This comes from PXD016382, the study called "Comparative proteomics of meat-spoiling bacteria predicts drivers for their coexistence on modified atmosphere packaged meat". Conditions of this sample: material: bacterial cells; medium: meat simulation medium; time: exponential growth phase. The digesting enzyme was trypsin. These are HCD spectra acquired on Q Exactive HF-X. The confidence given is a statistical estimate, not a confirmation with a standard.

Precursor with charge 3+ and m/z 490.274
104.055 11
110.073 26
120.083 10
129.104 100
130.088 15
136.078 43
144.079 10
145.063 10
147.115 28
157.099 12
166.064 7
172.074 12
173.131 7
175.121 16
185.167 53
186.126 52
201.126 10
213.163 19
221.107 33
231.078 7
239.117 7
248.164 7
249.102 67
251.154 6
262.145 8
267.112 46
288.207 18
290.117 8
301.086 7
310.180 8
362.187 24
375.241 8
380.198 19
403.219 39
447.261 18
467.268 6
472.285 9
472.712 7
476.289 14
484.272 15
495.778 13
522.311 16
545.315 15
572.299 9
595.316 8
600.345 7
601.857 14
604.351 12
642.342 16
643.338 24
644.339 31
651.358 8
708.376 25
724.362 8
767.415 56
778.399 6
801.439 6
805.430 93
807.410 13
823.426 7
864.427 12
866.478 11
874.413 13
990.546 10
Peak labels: immonium H at 110.073, immonium F at 120.083, y1 at 175.121, a2 at 239.117, b2-18 at 249.102, b2 at 267.112, y2 at 288.207, b3-18 at 362.187, y3 at 375.241, b3 at 380.198, y7(2+) at 403.219, y12(3+) at 447.261, y8(2+) at 467.268, p-18(3+) at 484.272, y9(2+) at 495.778, y4 at 522.311, y10(2+) at 545.315, y11(2+) at 601.857, y5 at 651.358, y6 at 708.376, b8-17 at 801.439, y7 at 805.430, y9 at 990.546
Ranking:
  EHLVGKPGEFSIR (high, 99%)
Elemental formula: C66H105N19O19; Calculated monoisotopic mass: 1467.7834 Da; Bonds covered: 12 of 12; Protein match: Transcription-repair-coupling factor (mfd, A0AAW8R9C1); Protein positions: 164-176; Order taken from the database: none